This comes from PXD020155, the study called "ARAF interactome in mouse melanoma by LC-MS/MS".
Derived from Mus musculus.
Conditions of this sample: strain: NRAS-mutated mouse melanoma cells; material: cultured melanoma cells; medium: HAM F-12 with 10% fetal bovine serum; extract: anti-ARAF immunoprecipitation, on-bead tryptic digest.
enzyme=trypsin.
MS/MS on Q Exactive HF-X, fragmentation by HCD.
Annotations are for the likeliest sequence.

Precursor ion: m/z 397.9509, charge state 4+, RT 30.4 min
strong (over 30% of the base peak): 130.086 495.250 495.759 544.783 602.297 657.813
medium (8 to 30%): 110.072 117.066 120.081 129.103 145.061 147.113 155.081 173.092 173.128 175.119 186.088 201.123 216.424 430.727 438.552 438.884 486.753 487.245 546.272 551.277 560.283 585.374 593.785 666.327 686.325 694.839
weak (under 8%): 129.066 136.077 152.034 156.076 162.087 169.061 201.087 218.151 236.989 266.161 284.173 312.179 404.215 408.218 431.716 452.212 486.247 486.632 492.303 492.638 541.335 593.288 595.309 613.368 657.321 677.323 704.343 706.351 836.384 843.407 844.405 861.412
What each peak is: 602.297: y(10)^2+ | 544.783: y(9)^2+ | 495.250: y(8)^2+ | 657.813: y(11)-NH3^2+ | 175.119: y(1) | 110.072: immonium H | 694.839: y(12)^2+ | 173.128: a(2) | 666.327: y(11)^2+ | 120.081: immonium F | 145.061: int SG | 430.727: y(7)^2+ | 546.272: y(4) | 117.066: int SG-CO | 186.088: int GQ | 201.123: b(2) | 593.785: y(10)-NH3^2+ | 704.343: y(6) | 593.288: y(10)-H2O^2+ | 312.179: y(2) | 486.247: y(8)-H2O^2+ | 657.321: y(11)-H2O^2+
Leading candidate: LSGQDVERGTFSHR [very strong, 99%]
Modifications: none | Molecular formula: C66H105N23O23 | Calculated monoisotopic mass: 1587.7754 Da | Precursor mass error: -0.5 ppm | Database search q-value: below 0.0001 | Measured neutral mass: 1587.774 Da